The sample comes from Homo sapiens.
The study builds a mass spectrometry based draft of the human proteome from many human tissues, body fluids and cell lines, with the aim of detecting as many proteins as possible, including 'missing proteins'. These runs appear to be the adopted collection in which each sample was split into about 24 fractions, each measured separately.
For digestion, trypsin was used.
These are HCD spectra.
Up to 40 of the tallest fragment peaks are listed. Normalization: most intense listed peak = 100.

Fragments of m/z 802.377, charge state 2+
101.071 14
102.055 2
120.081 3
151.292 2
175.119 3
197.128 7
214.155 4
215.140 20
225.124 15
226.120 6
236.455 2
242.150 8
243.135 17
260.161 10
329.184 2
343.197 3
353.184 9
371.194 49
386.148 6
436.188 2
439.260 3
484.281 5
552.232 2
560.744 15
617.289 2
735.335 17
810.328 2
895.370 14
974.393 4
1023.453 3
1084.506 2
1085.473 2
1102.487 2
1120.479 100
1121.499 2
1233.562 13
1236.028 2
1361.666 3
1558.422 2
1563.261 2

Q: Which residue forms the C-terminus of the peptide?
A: K = lysine.

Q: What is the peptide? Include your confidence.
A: (ac)-SLQIPQC(cam)PTTC(cam)EK
Reliability: 99%

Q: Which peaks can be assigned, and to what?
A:
| m/z | ion |
|---|---|
| 101.071 | imm(Q) |
| 102.055 | a1 |
| 214.155 | int(LQ-CO) |
| 215.140 | a2 |
| 225.124 | b2-H2O |
| 226.120 | int(PQ) |
| 242.150 | int(LQ) |
| 243.135 | b2 |
| 343.197 | a3 |
| 353.184 | b3-H2O |
| 371.194 | b3 |
| 386.148 | int(PQC(cam)) |
| 436.188 | y3 |
| 484.281 | b4 |
| 552.232 | y9-NH3^2 |
| 560.744 | y9^2 |
| 617.289 | y10^2 |
| 735.335 | y6 |
| 895.370 | y7 |
| 1120.479 | y9 |
| 1233.562 | y10 |

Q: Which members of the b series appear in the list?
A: b2, b3 and b4.